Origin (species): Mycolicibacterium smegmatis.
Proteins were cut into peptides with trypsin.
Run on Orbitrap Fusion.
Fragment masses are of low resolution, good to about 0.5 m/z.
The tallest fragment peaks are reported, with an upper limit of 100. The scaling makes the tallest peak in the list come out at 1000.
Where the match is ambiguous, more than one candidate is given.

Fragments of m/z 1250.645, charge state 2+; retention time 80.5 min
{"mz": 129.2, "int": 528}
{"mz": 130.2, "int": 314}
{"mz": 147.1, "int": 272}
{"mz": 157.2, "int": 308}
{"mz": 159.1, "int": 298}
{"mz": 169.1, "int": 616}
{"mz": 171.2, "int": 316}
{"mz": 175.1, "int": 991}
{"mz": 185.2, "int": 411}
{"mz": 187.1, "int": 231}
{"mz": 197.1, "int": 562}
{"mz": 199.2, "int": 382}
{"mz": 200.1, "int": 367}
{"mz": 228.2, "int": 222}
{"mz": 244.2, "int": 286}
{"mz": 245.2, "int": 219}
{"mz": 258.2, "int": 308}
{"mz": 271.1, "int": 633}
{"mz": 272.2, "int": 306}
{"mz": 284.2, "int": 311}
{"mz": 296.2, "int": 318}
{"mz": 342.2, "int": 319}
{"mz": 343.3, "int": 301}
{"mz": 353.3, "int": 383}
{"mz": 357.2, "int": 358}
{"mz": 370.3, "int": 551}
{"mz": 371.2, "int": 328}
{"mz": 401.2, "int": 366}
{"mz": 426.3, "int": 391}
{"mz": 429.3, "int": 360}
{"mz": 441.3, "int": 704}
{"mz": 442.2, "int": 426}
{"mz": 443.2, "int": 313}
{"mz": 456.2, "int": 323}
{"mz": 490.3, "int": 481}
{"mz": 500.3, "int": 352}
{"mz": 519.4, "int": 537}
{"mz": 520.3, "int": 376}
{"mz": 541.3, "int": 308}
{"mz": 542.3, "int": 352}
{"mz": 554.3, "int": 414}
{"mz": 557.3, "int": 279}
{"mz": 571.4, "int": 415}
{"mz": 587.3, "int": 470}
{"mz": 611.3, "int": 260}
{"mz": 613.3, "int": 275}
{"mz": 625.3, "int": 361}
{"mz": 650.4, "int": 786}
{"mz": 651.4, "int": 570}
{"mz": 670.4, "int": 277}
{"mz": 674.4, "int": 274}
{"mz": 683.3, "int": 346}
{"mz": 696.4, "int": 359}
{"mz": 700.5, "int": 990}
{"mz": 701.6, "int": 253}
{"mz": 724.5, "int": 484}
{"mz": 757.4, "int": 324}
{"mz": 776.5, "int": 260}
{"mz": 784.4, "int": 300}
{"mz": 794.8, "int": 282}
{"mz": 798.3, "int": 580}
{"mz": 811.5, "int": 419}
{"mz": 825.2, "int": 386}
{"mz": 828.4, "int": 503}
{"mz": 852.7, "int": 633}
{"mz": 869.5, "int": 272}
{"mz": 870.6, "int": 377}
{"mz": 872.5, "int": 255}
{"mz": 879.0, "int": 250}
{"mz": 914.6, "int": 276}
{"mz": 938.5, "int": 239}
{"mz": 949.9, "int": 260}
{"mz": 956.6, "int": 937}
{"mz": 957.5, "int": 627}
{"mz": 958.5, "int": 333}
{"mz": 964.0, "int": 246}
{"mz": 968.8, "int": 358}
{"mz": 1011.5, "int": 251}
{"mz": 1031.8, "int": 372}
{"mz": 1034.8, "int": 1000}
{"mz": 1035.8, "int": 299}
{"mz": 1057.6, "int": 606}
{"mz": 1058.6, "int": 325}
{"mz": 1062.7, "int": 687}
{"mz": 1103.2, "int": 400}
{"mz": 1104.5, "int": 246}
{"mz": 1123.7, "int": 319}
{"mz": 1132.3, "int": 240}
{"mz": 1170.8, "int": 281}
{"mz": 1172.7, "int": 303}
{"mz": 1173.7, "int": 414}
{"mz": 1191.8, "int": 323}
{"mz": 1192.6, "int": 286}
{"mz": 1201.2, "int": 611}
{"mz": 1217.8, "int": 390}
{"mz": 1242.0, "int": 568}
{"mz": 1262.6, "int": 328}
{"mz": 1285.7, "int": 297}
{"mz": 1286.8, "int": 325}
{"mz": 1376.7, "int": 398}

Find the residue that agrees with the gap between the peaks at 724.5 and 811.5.
That is a gap of 87.0, so it matches serine (S) (residue mass 87.0).

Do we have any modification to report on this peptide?
The answer is no.

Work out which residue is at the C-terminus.
Arginine, written R.

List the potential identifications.
VPVFSGHSLSINAEFSQPISVER
Confidence: near certain, 99%

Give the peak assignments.
y1 = 175.1; y4 = 490.3; y6 = 700.5; y7 = 828.4; y9 = 1062.7; y10 = 1191.8; y11 = 1262.6; y12 = 1376.7; y20++ = 1103.2; y22++ = 1201.2; b2 = 197.1; b3 = 296.2; b6 = 587.3; b7 = 724.5; b8 = 811.5; b10 = 1011.5; a2 = 169.1; parent-H2O++ = 1242.0; y6 isotope = 701.6; y10 isotope = 1192.6

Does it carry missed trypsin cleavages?
Missed cleavages: none.

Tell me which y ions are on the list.
y1, y4, y6, y7, y9, y10, y11, y12, y20 and y22.

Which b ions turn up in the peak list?
b2, b3, b6, b7, b8 and b10.

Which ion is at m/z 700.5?
The ion at m/z 700.5 is y6, corresponding to the last 6 residues (PISVER), charge 1+.